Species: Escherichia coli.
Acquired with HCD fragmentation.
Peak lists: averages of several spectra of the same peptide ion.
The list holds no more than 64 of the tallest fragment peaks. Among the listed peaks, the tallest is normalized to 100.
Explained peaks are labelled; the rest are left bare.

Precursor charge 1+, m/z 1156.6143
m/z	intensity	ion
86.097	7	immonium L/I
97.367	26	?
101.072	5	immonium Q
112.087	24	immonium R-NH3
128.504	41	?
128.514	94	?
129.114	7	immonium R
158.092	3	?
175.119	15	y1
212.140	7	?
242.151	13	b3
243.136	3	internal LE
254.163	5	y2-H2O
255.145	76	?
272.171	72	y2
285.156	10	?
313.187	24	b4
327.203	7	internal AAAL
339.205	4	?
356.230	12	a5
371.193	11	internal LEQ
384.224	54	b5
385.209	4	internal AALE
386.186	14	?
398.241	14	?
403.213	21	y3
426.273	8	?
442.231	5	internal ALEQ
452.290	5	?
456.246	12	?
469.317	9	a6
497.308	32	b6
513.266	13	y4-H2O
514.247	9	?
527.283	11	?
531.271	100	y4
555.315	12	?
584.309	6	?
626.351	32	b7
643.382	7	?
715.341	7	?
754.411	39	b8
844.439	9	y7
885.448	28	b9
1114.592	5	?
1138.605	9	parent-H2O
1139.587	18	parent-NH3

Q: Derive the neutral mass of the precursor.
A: Evaluating 1 × (m/z − 1.00728) gives 1155.607 Da.

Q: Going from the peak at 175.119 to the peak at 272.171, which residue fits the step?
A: The step is 97.052; proline (P) has residue mass 97.053 and matches it.

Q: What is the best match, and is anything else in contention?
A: AVAAALEQMPR (firm)